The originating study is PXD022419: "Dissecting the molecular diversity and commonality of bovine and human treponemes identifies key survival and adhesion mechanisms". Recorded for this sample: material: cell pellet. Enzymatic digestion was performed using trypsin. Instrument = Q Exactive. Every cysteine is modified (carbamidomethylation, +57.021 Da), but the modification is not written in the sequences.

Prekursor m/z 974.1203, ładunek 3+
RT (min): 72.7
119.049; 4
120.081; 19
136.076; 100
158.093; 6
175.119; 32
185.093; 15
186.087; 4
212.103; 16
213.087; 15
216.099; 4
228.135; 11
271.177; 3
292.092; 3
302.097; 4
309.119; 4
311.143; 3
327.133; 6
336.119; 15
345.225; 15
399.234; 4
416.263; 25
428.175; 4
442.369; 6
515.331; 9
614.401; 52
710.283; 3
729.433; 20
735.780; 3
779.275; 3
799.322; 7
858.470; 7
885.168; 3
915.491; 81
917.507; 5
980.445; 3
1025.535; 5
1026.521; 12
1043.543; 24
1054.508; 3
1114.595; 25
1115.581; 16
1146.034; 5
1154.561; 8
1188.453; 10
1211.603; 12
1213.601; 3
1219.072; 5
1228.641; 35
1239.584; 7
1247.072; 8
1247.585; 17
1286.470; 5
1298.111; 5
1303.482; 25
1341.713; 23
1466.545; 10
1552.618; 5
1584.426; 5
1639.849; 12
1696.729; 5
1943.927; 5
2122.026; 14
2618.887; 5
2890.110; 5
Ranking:
- DPNTGENAFYGDYLINAQGEDVVAGIR and a sodium ion in place of a proton (+21.982 Da), position not fixed by the fragments, strong
From protein: Pyruvate, phosphate dikinase (ppdK, A0A0B7GVS2) | Protein positions: 275-301 | Neutral mass: 2919.339 Da
Peaks accounted for:
136.076 Imm-Y
915.491 y9
614.401 y6
1228.641 y12
175.119 y1
1303.482 b12
416.263 y4
1114.595 y11
1043.543 y10
1341.713 y13
729.433 y7
120.081 Imm-F
212.103 int(PN)
345.225 y3
185.093 a2
213.087 b2
2122.026 y19
1026.521 y10-NH3
1211.603 y12-NH3
228.135 int(IN)
1466.545 b13
515.331 y5
1247.072 y23^2
799.322 b8
858.470 y8
158.093 y1-NH3
327.133 b3
1286.470 b12-NH3
1025.535 y10-H2O
216.099 int(NT)
186.087 int(NA)
302.097 int(GED)
399.234 y4-NH3
428.175 b4
309.119 b3-H2O
271.177 y2-NH3
710.283 b7-H2O